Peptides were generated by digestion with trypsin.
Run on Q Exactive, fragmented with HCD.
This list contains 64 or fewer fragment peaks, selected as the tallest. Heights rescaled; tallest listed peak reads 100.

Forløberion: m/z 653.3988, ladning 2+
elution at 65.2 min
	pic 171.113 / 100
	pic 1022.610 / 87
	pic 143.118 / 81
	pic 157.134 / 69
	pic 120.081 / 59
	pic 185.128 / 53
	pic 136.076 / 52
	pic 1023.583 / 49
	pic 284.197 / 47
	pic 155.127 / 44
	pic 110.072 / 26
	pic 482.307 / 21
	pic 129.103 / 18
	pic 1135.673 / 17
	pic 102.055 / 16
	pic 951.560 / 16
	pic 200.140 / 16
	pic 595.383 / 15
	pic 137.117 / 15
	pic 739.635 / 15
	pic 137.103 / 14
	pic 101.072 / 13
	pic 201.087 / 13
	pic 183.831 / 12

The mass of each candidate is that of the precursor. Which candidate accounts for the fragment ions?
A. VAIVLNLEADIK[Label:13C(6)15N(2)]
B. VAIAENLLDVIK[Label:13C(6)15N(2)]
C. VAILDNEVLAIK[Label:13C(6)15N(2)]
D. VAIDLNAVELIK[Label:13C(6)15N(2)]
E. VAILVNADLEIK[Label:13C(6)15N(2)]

B

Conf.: high
Peaks accounted for:
  102.055 imm. E
  137.117 y_1-H2O
  143.118 a_2
  155.127 y_1
  157.134 internal AI-CO
  171.113 b_2
  185.128 internal AI
  201.087 internal AE
  284.197 b_3
  482.307 y_4
  595.383 y_5
  951.560 y_8
  1022.610 y_9
  1135.673 y_10